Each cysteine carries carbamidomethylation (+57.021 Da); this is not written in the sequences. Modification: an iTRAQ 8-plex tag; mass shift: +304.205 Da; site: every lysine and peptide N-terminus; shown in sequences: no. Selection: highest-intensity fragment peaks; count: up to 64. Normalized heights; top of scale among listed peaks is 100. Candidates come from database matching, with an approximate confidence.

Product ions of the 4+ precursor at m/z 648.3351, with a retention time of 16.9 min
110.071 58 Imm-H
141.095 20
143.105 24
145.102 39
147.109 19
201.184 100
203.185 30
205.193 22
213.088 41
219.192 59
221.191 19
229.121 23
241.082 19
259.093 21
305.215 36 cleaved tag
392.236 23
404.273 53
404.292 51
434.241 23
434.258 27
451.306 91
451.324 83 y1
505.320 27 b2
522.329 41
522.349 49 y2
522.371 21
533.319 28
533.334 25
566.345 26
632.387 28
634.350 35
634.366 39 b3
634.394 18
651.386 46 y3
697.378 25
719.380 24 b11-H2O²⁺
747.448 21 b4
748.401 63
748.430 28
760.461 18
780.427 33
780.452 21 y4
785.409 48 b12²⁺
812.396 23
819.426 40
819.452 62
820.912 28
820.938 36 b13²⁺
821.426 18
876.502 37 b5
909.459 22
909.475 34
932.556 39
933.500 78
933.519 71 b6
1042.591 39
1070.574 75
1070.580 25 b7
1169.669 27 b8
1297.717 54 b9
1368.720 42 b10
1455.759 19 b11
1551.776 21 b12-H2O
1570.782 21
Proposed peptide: SLELEGHVQASNAAVEEAK
Estimated confidence: 0.99
Modified residues: only the fixed ones
Share of listed intensity explained: 33%
Neutral mass: 2589.311 Da
Residues whose order the peaks leave open: S1-L2, A14-V15

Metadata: Taxonomy: Arachis hypogaea. Recorded for this sample: run type: fraction series; material: shell; extract: high-pH reversed-phase peptide fraction; itraq channels: mixed treatment conditions. Proteins were cut into peptides with trypsin. The experiment used TripleTOF 5600 as its mass spectrometer.